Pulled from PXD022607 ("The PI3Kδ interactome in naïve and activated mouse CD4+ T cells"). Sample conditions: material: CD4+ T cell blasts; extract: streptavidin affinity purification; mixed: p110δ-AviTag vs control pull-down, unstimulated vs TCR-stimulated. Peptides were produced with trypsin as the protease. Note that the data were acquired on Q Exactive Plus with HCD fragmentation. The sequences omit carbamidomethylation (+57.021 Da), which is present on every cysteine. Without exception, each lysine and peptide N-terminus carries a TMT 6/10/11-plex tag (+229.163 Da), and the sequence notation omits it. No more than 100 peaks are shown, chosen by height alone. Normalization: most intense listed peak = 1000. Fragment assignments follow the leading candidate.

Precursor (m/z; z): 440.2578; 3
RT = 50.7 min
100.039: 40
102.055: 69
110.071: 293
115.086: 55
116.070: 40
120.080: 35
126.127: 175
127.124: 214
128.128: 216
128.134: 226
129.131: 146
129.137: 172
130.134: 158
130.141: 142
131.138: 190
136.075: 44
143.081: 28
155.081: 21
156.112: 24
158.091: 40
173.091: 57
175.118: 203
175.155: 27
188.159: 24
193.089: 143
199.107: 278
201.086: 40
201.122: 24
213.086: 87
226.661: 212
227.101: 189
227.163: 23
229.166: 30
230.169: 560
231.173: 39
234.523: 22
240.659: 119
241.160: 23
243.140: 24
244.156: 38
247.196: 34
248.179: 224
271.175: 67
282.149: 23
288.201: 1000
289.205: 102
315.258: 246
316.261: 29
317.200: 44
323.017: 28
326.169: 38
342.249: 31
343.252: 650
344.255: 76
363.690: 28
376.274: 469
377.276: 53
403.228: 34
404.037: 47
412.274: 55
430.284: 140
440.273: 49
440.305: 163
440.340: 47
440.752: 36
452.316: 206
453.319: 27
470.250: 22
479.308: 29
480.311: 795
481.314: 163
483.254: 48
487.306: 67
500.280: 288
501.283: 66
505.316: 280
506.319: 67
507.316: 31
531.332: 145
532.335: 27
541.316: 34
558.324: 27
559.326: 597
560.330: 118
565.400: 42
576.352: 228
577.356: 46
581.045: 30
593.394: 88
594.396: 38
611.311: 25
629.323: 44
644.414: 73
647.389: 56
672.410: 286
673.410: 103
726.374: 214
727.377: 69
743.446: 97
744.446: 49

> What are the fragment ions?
[(175.118, "y1 +R"), (288.201, "y2 +L"), (403.228, "y3 +D"), (500.280, "y4 +P"), (629.323, "y5 +E"), (726.374, "y6 +P"), (363.690, "y6²⁺"), (343.252, "b1 +I"), (480.311, "b2 +H"), (240.659, "b2²⁺"), (593.394, "b3 +I"), (158.091, "y1-NH3"), (271.175, "y2-NH3"), (483.254, "y4-NH3"), (611.311, "y5-H2O"), (315.258, "a1"), (452.316, "a2"), (565.400, "a3"), (199.107, "int PE-CO"), (213.086, "int PD"), (227.101, "int PE"), (326.169, "int PDL"), (102.055, "E immonium"), (110.071, "H immonium"), (230.169, "whole tag"), (126.127, "reporter"), (127.124, "reporter"), (128.128, "reporter"), (128.134, "reporter"), (129.131, "reporter"), (129.137, "reporter"), (130.134, "reporter"), (130.141, "reporter"), (131.138, "reporter"), (231.173, "whole tag+i"), (241.160, "b2²⁺+i"), (289.205, "y2+i"), (316.261, "a1+i"), (344.255, "b1+i"), (453.319, "a2+i"), (481.314, "b2+i"), (501.283, "y4+i"), (594.396, "b3+i"), (727.377, "y6+i")]

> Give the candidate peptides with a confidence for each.
1) IHIPEPDLR (0.99)